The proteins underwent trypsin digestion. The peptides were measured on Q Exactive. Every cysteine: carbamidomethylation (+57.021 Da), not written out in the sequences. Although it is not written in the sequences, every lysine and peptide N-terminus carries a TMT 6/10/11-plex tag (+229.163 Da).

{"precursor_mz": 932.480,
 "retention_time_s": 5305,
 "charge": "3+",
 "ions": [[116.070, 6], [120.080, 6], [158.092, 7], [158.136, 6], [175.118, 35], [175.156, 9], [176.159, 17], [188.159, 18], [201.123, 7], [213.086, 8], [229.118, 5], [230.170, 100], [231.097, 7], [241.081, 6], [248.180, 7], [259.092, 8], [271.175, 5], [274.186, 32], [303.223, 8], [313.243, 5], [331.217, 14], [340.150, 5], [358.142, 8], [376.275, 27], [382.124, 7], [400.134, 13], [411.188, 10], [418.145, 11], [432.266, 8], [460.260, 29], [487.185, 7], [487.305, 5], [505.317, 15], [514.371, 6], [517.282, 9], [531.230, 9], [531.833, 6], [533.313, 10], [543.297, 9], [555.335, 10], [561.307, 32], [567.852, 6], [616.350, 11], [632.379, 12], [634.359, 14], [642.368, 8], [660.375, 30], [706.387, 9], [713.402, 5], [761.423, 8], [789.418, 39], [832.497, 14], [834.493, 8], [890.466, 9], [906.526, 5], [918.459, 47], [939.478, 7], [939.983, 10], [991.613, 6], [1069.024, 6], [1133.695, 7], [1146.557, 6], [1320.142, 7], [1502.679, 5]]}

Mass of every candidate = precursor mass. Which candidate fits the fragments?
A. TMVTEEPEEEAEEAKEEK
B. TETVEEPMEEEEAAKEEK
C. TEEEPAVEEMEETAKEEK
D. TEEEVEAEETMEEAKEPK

Choice B, TETVEEPMEEEEAAKEEK. Series b and y, matched ions: 7 for A, 14 for B, 7 for C and 4 for D.

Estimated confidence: 99%
Fragment matches: 201.12 = internal-TV; 213.09 = internal-ET-H2O; 229.12 = internal-VE; 230.17 = intact tag; 231.10 = internal-ET; 241.08 = internal-EE-H2O; 259.09 = internal-EE; 303.22 = a1; 331.22 = b1; 358.14 = internal-EPM; 376.28 = y1; 432.27 = a2; 460.26 = b2; 487.19 = internal-EEPM; 487.31 = y2-H2O; 505.32 = y2; 531.83 = y5 2+; 533.31 = a3; 543.30 = b3-H2O; 561.31 = b3; 616.35 = y3-H2O; 632.38 = a4; 634.36 = y3; 642.37 = b4-H2O; 660.38 = b4; 761.42 = a5; 789.42 = b5; 890.47 = a6; 918.46 = b6; 939.48 = y12 2+; 939.98 = y12 2+ iso1; 991.61 = y4; 1133.70 = y6; 1146.56 = b8